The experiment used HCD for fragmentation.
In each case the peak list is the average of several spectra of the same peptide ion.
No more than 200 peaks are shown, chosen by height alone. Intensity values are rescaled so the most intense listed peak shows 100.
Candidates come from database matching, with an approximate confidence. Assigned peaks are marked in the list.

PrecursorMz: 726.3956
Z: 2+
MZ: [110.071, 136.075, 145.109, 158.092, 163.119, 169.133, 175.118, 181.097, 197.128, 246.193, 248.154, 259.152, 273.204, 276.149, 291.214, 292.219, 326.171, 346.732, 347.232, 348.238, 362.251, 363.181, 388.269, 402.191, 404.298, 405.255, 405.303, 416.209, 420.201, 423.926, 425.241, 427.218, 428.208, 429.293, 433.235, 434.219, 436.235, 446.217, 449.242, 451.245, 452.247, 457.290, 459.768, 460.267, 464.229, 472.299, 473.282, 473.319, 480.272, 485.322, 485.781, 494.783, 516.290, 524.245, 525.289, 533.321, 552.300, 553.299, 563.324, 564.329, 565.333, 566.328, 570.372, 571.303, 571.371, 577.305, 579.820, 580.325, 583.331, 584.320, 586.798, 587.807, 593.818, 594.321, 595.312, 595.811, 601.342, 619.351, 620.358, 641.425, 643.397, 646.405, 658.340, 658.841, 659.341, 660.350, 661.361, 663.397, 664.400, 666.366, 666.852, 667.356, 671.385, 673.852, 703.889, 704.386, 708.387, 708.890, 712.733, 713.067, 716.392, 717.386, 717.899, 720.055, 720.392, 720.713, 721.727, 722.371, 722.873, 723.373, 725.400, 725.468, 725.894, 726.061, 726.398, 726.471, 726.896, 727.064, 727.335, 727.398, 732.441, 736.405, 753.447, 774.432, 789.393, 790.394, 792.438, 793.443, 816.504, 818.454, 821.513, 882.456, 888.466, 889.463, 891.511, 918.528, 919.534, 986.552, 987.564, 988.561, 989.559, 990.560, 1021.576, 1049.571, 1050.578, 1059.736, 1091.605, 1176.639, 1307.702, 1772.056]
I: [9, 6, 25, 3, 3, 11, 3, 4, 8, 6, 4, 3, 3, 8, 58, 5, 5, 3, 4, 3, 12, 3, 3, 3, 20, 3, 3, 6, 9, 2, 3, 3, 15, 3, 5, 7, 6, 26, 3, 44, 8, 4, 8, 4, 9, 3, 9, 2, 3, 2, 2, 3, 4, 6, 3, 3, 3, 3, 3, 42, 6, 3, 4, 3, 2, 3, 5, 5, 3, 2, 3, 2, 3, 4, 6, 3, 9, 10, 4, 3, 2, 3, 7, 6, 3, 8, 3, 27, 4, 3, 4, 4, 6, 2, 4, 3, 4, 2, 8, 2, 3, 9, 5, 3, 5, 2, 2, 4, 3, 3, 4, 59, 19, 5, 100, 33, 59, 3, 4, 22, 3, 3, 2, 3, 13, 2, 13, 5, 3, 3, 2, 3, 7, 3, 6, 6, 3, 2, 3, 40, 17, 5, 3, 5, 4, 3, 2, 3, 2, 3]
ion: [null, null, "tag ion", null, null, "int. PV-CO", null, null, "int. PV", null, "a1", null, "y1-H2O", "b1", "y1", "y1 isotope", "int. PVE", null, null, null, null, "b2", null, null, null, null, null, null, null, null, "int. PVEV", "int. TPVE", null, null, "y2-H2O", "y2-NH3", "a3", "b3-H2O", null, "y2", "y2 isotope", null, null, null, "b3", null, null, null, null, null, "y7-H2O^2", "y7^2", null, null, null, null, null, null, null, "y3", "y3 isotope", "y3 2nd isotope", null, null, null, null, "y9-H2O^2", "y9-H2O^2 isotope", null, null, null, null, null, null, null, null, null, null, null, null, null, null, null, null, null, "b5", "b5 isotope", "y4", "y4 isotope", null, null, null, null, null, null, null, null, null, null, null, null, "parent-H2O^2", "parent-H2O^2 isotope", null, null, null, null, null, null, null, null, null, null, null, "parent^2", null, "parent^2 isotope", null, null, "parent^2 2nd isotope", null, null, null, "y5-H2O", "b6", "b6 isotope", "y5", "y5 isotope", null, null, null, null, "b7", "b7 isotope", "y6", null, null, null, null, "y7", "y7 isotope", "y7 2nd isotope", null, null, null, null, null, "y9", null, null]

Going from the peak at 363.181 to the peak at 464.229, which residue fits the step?
It works out to 101.048, which fits threonine (T) (residue mass 101.048).

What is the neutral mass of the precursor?
That works out to 1450.777 Da: (m/z − 1.00728) × 2.

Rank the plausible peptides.
[iTRAQ4plex]-MSTPVEVLC[Carbamidomethyl]K[iTRAQ4plex]
Estimated probability: 99%
Also possible: none

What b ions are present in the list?
b1, b2, b3, b5, b6 and b7.

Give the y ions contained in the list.
y1, y2, y3, y4, y5, y6, y7 and y9.

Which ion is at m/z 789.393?
At m/z 789.393: b6, corresponding to the first 6 residues (MSTPVE), charge 1+.